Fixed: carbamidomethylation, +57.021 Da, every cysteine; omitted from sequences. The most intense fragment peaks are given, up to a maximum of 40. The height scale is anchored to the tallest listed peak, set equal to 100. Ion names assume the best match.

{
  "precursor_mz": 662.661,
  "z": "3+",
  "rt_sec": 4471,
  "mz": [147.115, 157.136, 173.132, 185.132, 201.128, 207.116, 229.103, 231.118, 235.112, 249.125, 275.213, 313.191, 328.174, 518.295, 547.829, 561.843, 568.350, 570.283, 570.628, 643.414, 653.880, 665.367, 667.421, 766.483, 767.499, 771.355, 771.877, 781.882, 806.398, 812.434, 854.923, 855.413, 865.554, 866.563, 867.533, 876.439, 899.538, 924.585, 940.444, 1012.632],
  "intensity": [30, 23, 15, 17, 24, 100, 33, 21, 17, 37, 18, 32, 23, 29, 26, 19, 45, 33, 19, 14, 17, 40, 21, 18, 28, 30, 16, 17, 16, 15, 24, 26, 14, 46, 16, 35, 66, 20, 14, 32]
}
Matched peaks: y1 +K at 147.115, y2 +K at 275.213, y5 +AGD at 518.295, y6 +F at 665.367, y7 +F at 812.434, y13 2+ at 771.355, y15 2+ +PL at 876.439, b2 +SF at 235.112, a2 at 207.116
Possible peptides:
- SFPLHFDENSFFAGDKK [90%]
Mods: none; Molecular formula: C93H128N22O27; Matched intensity: 29%; Bonds covered: 7 of 16; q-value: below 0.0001; Source protein: ERO1-like protein alpha (ERO1A, Q96HE7); Neutral mass: 1984.961 Da

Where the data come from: Organism: Homo sapiens. Experimental condition: strain: HK-2; material: cells. The digest was prepared with trypsin. Mass spectrometer Q Exactive, fragmentation HCD.